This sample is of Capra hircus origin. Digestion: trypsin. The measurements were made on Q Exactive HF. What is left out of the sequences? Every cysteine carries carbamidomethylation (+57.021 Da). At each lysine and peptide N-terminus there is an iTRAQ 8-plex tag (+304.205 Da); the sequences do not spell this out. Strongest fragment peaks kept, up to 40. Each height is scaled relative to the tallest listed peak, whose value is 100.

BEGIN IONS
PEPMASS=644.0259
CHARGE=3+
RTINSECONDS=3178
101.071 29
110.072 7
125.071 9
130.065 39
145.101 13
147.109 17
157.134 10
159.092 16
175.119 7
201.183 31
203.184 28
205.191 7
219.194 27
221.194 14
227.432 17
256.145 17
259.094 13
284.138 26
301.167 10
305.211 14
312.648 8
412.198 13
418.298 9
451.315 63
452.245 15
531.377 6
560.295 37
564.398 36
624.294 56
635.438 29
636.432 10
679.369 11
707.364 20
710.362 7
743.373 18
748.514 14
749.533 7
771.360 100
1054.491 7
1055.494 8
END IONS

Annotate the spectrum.
y1 at 451.32; y2 at 564.40; y3 at 635.44; y4 at 748.51; b1 at 452.25; b3 at 624.29; b4 at 771.36; b6 at 1054.49; b3-CH4SO at 560.30; b4-CH4SO at 707.36; internal-PW-CO at 256.15; internal-PW at 284.14; internal-PWQ at 412.20; immonium Q at 101.07; immonium W at 159.09; cleaved tag at 305.21; b6 13C at 1055.49

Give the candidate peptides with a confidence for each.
{"M[+15.9949]GDFPWQIAIK": "secure"}

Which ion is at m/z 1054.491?
That peak, m/z 1054.491, is b6: the first 6 residues (MGDFPW), charge 1+.

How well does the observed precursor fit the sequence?
The theoretical value, m/z 644.0287, yields a relative error of -4.4 ppm.

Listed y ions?
y1, y2, y3 and y4.